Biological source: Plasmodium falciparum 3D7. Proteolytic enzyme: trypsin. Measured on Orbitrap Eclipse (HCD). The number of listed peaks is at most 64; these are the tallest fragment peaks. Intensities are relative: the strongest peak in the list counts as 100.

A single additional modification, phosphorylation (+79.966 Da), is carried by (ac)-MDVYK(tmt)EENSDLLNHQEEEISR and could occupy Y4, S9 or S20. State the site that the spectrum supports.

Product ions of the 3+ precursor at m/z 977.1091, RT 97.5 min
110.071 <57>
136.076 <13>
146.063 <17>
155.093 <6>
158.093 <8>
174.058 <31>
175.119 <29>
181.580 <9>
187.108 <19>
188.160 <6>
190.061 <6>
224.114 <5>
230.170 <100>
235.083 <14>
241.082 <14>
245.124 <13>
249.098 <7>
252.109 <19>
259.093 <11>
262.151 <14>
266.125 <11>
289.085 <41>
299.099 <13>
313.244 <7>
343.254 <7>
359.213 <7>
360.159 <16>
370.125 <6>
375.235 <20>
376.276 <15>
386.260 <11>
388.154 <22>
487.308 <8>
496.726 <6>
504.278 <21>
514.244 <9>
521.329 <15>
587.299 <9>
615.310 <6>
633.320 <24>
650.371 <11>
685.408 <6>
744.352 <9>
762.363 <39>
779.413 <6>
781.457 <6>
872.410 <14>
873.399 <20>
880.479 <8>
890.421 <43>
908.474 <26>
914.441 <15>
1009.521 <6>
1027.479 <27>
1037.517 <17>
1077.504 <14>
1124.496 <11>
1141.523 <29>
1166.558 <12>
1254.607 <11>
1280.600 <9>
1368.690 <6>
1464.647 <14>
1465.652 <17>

The modification is assigned to S9: (ac)-MDVYK(tmt)EENS(ph)DLLNHQEEEISR. Evidence: b5 at 908.474, b6 at 1037.517 and b7 at 1166.558. Fits S9. Does not fit Y4. Localization to S9 is in line with y6 at 762.363, y7 at 890.421 and y9 at 1141.523; localization to S20 is not.

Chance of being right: 99%
Fragment ions: whole tag (230.170) | imm. H (110.071) | y7 (890.421) | b2 (289.085) | y6 (762.363) | b1 (174.058) | y1 (175.119) | y9 (1141.523) | y8 (1027.479) | b5 (908.474) | y5 (633.320) | b3 (388.154) | y4 (504.278) | y7-NH3 (873.399) | y3 (375.235) | internal NH (252.109) | a1 (146.063) | b6 (1037.517) | b10-H3PO4+i (1465.652) | a3 (360.159) | internal YK(tmt) (521.329) | y7-H2O (872.410) | y2 (262.151) | b10-H3PO4 (1464.647) | internal EE-H2O (241.082) | imm. Y (136.076) | y2-NH3 (245.124) | b7 (1166.558) | y9-NH3 (1124.496) | internal EE (259.093) | internal YK(tmt)E (650.371) | internal HQ (266.125) | y10 (1254.607) | y8^2 (514.244) | b8 (1280.600) | y6-H2O (744.352) | y1-NH3 (158.093) | a5 (880.479) | internal K(tmt)E (487.308) | internal YK(tmt)EE (779.413) | y5-H2O (615.310) | a6 (1009.521) | internal NH-CO (224.114)